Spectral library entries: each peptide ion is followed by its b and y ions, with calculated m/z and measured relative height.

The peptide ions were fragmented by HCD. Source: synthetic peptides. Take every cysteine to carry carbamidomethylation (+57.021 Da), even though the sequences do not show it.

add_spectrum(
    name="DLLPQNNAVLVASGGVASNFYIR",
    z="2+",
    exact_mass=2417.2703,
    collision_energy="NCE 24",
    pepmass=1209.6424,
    ms2={1851.971: (2, "y(18)"), 1737.928: (3, "y(17)"), 1623.885: (4, "y(16)"), 1552.848: (8, "y(15)"), 1548.838: (1, "b(16)"), 1453.780: (22, "y(14)"), 1340.696: (17, "y(13)"), 1335.727: (2, "b(13)"), 1248.695: (5, "b(12)"), 1241.627: (41, "y(12)"), 1177.658: (11, "b(11)"), 1170.590: (19, "y(11)"), 1095.587: (9, "y(21)^2+"), 1083.558: (12, "y(10)"), 1078.589: (6, "b(10)"), 1039.045: (100, "y(20)^2+"), 1026.537: (4, "y(9)"), 969.515: (2, "y(8)"), 965.505: (8, "b(9)"), 870.447: (10, "y(7)"), 866.437: (6, "b(8)"), 799.410: (7, "y(6)"), 795.400: (3, "b(7)"), 712.378: (3, "y(5)"), 681.357: (1, "b(6)"), 598.335: (3, "y(4)"), 451.266: (4, "y(3)"), 342.202: (3, "b(3)"), 288.203: (3, "y(2)"), 229.118: (6, "b(2)"), 175.119: (6, "y(1)")}
)

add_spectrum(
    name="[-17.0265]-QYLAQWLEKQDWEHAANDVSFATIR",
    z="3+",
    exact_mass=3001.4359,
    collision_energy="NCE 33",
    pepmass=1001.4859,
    ms2={1731.808: (3, "y(15)"), 1701.791: (4, "b(13)"), 1616.782: (5, "y(14)"), 1572.748: (2, "b(12)"), 1430.702: (9, "y(13)"), 1386.669: (11, "b(11)"), 1308.135: (4, "y(22)^2+"), 1301.660: (24, "y(12)"), 1272.617: (6, "y(21)^2+"), 1271.642: (2, "b(10)"), 1208.588: (26, "y(20)^2+"), 1164.601: (56, "y(11)"), 1115.548: (32, "y(19)^2+"), 1105.500: (5, "b(18)^2+"), 1093.564: (65, "y(10)"), 1059.006: (21, "y(18)^2+"), 1047.987: (2, "b(17)^2+"), 1022.527: (32, "y(9)"), 1015.488: (2, "b(8)"), 994.485: (20, "y(17)^2+"), 990.966: (2, "b(16)^2+"), 955.447: (7, "b(15)^2+"), 930.437: (11, "y(16)^2+"), 919.928: (14, "b(14)^2+"), 908.484: (16, "y(8)"), 886.446: (6, "b(7)"), 866.408: (7, "y(15)^2+"), 808.894: (11, "y(14)^2+"), 793.457: (36, "y(7)"), 773.362: (30, "b(6)"), 715.855: (3, "y(13)^2+"), 694.388: (24, "y(6)"), 651.333: (28, "y(12)^2+"), 607.356: (6, "y(5)"), 587.282: (28, "b(5)"), 460.288: (7, "y(4)"), 459.224: (59, "b(4)"), 389.251: (8, "y(3)"), 388.187: (100, "b(3)"), 288.203: (5, "y(2)"), 275.103: (2, "b(2)"), 175.119: (18, "y(1)")}
)

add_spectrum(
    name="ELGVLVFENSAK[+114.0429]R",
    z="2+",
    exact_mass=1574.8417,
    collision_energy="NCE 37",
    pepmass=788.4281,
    ms2={1333.722: (12, "y(11)"), 1276.701: (3, "y(10)"), 1177.632: (60, "y(9)"), 1064.548: (66, "y(8)"), 965.480: (100, "y(7)"), 818.411: (32, "y(6)"), 689.369: (27, "y(5)"), 611.376: (1, "b(6)"), 575.326: (10, "y(4)"), 512.308: (4, "b(5)"), 488.294: (6, "y(3)"), 483.244: (1, "y(7)^2+"), 417.257: (3, "y(2)"), 399.224: (18, "b(4)"), 300.155: (29, "b(3)"), 243.134: (14, "b(2)"), 175.119: (15, "y(1)")}
)

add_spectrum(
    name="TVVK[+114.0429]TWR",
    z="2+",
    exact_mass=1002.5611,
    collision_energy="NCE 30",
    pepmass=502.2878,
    ms2={902.521: (3, "y(6)"), 803.452: (100, "y(5)"), 704.384: (46, "y(4)"), 542.330: (1, "b(4)"), 462.246: (25, "y(3)"), 451.764: (5, "y(6)^2+"), 402.230: (43, "y(5)^2+"), 361.198: (8, "y(2)"), 352.696: (3, "y(4)^2+"), 300.192: (3, "b(3)"), 201.123: (44, "b(2)"), 175.119: (7, "y(1)")}
)

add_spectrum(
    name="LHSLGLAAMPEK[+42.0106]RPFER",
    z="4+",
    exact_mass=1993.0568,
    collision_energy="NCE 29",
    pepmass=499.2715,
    ms2={763.446: (15, "b(8)"), 692.409: (12, "b(7)"), 687.353: (10, "y(11)^2+"), 651.835: (25, "y(10)^2+"), 621.372: (9, "b(6)"), 616.316: (19, "y(9)^2+"), 550.796: (100, "y(8)^2+"), 548.283: (2, "y(4)"), 508.288: (6, "b(5)"), 502.270: (4, "y(7)^2+"), 437.748: (11, "y(6)^2+"), 411.213: (1, "y(9)^3+"), 382.227: (2, "b(8)^2+"), 367.533: (15, "y(8)^3+"), 346.708: (3, "b(7)^2+"), 251.150: (4, "b(2)"), 175.119: (4, "y(1)")}
)

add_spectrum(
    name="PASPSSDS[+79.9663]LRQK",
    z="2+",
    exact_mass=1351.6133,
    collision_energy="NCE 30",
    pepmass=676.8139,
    ms2={1255.568: (11, "y(11)"), 1184.531: (17, "y(10)"), 1097.499: (60, "y(9)"), 1078.456: (6, "b(10)"), 913.414: (6, "y(7)"), 711.355: (13, "y(5)"), 642.273: (15, "b(7)"), 603.761: (10, "b(11)^2+"), 592.769: (72, "y(10)^2+"), 549.253: (47, "y(9)^2+"), 544.357: (11, "y(4)"), 431.272: (9, "y(3)"), 256.129: (100, "b(3)"), 169.097: (51, "b(2)"), 147.113: (6, "y(1)")}
)

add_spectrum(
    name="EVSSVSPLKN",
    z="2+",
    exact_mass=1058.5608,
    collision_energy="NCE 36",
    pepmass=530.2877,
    ms2={831.457: (69, "y(8)"), 744.425: (20, "y(7)"), 657.393: (17, "y(6)"), 558.325: (80, "y(5)"), 471.293: (100, "y(4)"), 403.182: (3, "b(4)"), 374.240: (9, "y(3)"), 316.150: (6, "b(3)"), 261.156: (87, "y(2)"), 229.118: (31, "b(2)"), 133.061: (29, "y(1)")}
)

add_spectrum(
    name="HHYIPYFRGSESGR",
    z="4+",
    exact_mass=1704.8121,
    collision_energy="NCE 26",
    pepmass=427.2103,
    ms2={592.269: (2, "y(6)"), 578.281: (100, "y(10)^2+"), 551.273: (7, "b(4)"), 529.754: (23, "y(9)^2+"), 448.215: (12, "y(4)"), 438.188: (20, "b(3)"), 385.856: (22, "y(10)^3+"), 319.172: (3, "y(3)"), 275.125: (14, "b(2)")}
)

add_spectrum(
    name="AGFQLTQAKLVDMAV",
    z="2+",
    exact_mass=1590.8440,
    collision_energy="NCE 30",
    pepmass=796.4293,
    ms2={1403.735: (9, "b(13)"), 1316.724: (6, "y(12)"), 1272.695: (64, "b(12)"), 1188.666: (26, "y(11)"), 1157.668: (41, "b(11)"), 1075.582: (59, "y(10)"), 1058.599: (45, "b(10)"), 974.534: (22, "y(9)"), 945.515: (18, "b(9)"), 846.475: (16, "y(8)"), 817.420: (41, "b(8)"), 775.438: (31, "y(7)"), 746.383: (20, "b(7)"), 702.371: (10, "b(13)^2+"), 636.851: (70, "b(12)^2+"), 618.325: (25, "b(6)"), 579.338: (10, "b(11)^2+"), 529.803: (18, "b(10)^2+"), 517.277: (51, "b(5)"), 473.261: (19, "b(9)^2+"), 404.193: (73, "b(4)"), 320.164: (13, "y(3)"), 276.134: (100, "b(3)"), 189.123: (85, "y(2)"), 129.066: (5, "b(2)"), 118.086: (20, "y(1)")}
)